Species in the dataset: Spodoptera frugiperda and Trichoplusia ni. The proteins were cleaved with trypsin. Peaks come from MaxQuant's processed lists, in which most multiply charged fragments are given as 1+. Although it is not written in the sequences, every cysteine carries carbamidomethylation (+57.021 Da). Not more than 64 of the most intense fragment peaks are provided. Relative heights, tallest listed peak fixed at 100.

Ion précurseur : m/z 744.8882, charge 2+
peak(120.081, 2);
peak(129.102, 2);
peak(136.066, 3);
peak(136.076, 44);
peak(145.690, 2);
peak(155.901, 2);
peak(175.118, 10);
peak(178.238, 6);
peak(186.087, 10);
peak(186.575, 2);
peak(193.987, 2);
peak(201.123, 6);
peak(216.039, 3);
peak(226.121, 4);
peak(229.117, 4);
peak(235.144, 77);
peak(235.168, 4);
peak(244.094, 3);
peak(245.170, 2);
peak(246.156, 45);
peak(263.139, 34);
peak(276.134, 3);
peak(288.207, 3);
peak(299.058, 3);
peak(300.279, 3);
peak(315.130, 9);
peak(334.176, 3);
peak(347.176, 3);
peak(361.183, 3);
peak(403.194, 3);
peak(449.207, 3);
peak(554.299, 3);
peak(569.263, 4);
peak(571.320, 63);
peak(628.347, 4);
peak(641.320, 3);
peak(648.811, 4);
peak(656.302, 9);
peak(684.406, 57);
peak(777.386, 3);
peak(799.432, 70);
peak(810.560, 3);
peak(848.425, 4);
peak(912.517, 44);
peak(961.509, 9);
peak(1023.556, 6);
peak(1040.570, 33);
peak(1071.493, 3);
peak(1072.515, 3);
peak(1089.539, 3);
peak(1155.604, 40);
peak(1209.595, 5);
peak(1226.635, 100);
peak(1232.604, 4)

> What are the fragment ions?
175.118 → y1 +R
246.156 → y2 +A
361.183 → y3 +D
571.320 → y5 +PL
684.406 → y6 +L
799.432 → y7 +D
912.517 → y8 +L
1040.570 → y9 +Q
1155.604 → y10 +N[Deamidated]
1226.635 → y11 +A
263.139 → b2 +YV
334.176 → b3 +A
449.207 → b4 +N[Deamidated]
554.299 → y5-NH3
1023.556 → y9-NH3
235.144 → a2
201.123 → LD-CO internal
229.117 → LD internal
244.094 → N[Deamidated]Q internal
315.130 → AN[Deamidated]Q internal
136.076 → Y immonium

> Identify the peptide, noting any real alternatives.
YVAN[Deamidated]QLDLPLDAR (99%)

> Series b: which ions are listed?
b2, b3 and b4.

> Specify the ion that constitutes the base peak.
At m/z 1226.635 the ion is y11, which denotes the last 11 residues (ANQLDLPLDAR), charge 1+.

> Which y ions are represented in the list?
y1, y2, y3, y5, y6, y7, y8, y9, y10 and y11.

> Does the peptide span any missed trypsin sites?
No missed cleavages.